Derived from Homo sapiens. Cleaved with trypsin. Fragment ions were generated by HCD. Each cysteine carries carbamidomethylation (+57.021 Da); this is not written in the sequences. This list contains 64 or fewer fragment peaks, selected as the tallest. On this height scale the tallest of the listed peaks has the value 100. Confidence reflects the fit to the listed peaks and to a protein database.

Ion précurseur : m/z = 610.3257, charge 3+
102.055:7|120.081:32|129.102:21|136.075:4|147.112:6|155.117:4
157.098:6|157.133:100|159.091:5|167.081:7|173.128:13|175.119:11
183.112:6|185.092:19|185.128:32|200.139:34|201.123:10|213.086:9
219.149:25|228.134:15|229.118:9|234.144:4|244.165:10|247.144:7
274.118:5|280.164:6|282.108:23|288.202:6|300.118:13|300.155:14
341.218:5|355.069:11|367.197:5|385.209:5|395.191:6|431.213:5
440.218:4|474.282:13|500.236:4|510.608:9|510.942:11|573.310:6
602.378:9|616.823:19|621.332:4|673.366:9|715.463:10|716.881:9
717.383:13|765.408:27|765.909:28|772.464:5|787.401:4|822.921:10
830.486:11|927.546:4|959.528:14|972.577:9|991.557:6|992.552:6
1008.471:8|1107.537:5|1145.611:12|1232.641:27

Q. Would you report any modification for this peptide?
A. Nope.

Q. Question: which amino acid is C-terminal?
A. R = arginine.

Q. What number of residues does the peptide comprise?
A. Peptide length = 15 residues.

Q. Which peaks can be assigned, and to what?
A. 157.133 a2+; 185.128 b2+; 765.909 y12++ iso1; 1232.641 y9+; 765.408 y12++; 282.108 int(DPS-H2O); 185.092 int(PS); 616.823 y9++; 300.155 b3+; 959.528 y7+; 300.118 int(DPS); 474.282 y3+; 717.383 y11++ iso1; 173.128 int(SI-CO); 1145.611 y8+; 510.942 y12+++ iso1; 175.119 y1+; 830.486 y6+; 822.921 y13++; 201.123 int(SI); 715.463 y5+; 716.881 y11++; 510.608 y12+++; 229.118 int(ID); 602.378 y4+; 673.366 y10++; 213.086 int(DP); 167.081 int(PS-H2O); 102.055 immonium E; 157.098 int(PS-CO); 183.112 int(SI-H2O); 288.202 y2+; 573.310 y8++; 385.209 int(PSIS); 159.091 immonium W; 274.118 int(SW)

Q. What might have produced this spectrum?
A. {"AIDPSISWEDIKWLR": "high"}